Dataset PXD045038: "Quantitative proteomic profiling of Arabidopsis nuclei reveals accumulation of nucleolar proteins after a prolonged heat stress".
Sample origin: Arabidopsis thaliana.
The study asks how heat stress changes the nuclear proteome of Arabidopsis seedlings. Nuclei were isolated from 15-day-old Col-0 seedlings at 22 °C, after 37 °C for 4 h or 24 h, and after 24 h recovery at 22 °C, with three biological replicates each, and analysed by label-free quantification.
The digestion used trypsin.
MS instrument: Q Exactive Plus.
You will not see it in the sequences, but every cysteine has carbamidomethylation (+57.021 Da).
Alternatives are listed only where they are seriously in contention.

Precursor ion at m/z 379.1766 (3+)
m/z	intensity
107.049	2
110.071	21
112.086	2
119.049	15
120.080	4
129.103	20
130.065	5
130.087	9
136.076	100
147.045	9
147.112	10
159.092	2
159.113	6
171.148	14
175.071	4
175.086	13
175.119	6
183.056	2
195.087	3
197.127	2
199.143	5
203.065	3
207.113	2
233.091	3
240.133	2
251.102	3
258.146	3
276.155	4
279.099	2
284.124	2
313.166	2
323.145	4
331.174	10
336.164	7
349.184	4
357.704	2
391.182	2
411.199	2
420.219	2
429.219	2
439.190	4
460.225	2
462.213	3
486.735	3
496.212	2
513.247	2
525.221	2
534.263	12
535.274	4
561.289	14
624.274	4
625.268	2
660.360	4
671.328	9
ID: YDSVHGQW(ox)K
How sure: 90%
PTMs: oxidation on W8
Monoisotopic mass: 1134.5094 Da
Share of listed intensity explained: 62%
Bond coverage: 6 of 8
Order not shown by the fragments: S3-V4, G6-Q7
Fragment annotation: 136.076 imm. Y, 110.071 imm. H, 129.103 y(1)-H2O, 534.263 y(4), 147.112 y(1), 331.174 y(2)-H2O, 671.328 y(5), 130.087 y(1)-NH3, 336.164 y(5)++, 323.145 internal HGQ, 349.184 y(2), 439.190 internal DSVH, 175.071 internal DS-CO, 203.065 internal DS, 195.087 internal HG, 486.735 y(8)++, 251.102 a(2), 279.099 b(2), 525.221 internal HGQW(ox), 420.219 y(7)-H2O++, 460.225 y(3)-NH3, 159.092 imm. W, 429.219 y(7)++